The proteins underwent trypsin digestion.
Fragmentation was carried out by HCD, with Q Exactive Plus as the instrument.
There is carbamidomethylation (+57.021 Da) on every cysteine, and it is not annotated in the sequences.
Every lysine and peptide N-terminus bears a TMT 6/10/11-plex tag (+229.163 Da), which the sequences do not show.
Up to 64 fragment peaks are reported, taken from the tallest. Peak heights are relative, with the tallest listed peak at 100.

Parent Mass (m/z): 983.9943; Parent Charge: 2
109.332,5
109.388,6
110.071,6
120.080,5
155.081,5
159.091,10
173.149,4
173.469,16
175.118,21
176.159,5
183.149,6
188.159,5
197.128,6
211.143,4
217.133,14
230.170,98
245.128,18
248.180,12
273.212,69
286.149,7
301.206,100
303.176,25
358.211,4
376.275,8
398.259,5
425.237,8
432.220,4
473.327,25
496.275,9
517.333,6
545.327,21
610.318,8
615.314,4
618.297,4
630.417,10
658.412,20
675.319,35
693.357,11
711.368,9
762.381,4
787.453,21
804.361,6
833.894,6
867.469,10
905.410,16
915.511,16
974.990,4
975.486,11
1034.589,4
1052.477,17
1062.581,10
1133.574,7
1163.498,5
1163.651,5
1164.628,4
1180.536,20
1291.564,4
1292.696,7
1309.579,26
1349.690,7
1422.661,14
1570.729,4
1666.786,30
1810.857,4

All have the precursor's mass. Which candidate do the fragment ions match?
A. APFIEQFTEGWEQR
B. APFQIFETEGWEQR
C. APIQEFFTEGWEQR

A (APFIEQFTEGWEQR).

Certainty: confident, 99%
Peak annotations:
* 175.118 = y1 +R
* 303.176 = y2 +Q
* 432.220 = y3 +E
* 618.297 = y4 +W
* 675.319 = y5 +G
* 804.361 = y6 +E
* 905.410 = y7 +T
* 1052.477 = y8 +F
* 1180.536 = y9 +Q
* 1309.579 = y10 +E
* 1422.661 = y11 +I
* 1666.786 = y13 +PF
* 833.894 = y13(2+)
* 301.206 = b1 +A
* 398.259 = b2 +P
* 545.327 = b3 +F
* 658.412 = b4 +I
* 787.453 = b5 +E
* 915.511 = b6 +Q
* 1062.581 = b7 +F
* 1349.690 = b10 +TEG
* 286.149 = y2-17
* 1291.564 = y10-18
* 273.212 = a1
* 517.333 = a3
* 630.417 = a4
* 1034.589 = a7
* 974.990 = precursor-18(2+)
* 975.486 = precursor-17(2+)
* 217.133 = internal PF-28
* 245.128 = internal PF
* 358.211 = internal PFI
* 615.314 = internal PFIEQ
* 762.381 = internal PFIEQF
* 120.080 = immonium F
* 159.091 = immonium W
* 230.170 = intact tag